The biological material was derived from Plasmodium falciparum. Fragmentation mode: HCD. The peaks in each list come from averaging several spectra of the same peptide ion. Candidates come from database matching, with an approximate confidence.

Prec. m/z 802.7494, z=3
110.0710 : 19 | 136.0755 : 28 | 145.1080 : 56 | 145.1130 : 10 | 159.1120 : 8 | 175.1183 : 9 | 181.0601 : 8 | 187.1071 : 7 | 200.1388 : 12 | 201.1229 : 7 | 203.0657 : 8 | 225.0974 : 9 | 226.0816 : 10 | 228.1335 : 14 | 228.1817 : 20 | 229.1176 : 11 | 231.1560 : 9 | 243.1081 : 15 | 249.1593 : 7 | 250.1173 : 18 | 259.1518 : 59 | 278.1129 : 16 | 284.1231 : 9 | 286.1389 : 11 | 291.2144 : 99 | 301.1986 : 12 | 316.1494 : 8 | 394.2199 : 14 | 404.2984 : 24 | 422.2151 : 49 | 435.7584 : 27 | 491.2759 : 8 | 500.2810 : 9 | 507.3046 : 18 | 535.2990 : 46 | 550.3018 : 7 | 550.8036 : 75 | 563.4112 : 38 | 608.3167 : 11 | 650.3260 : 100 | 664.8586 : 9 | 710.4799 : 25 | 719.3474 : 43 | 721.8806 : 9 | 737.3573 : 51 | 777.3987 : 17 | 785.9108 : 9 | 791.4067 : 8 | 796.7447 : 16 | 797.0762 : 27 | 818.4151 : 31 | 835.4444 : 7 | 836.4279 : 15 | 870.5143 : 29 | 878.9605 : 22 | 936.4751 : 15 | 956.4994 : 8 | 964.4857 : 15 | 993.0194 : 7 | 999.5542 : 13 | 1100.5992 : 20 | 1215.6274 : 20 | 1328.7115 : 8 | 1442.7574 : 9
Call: [iTRAQ4plex]-NYLDSVQNLDTEC[Carbamidomethyl]FK[iTRAQ4plex]K[iTRAQ4plex] (99%)
Monoisotopic mass: 2405.2262 Da
Cleavages seen: 15 of 15
Protein match: High molecular weight rhoptry protein 3 (RhopH3, Q8I395)
Position in protein: 324-339
Organism: Plasmodium falciparum
Fragment matches: y1 291.21, y2 563.41, y3 710.48, y4 870.51, y4++ 435.76, y5 999.55, y5++ 500.28, y6 1100.60, y6++ 550.80, y7 1215.63, y7++ 608.32, y8 1328.71, y8++ 664.86, y9 1442.76, y9++ 721.88, y10++ 785.91, y11++ 835.44, y12++ 878.96, y13++ 936.48, y14++ 993.02, b1 259.15, b2 422.22, b3 535.30, b4 650.33, b5 737.36, b6 836.43, b7 964.49, y5-H2O++ 491.28, y10-NH3++ 777.40, b5-H2O 719.35, b6-H2O 818.42, a1 231.16, a2 394.22, a3 507.30, parent-H2O+++ 796.74, parent-NH3+++ 797.08, SV-CO internal 159.11, SV internal 187.11, VQ-CO internal 200.14, LD-CO internal 201.12, DS internal 203.07, VQ internal 228.13, LD internal 229.12, QN internal 243.11, LDS internal 316.15, immonium Y 136.08, whole tag 145.11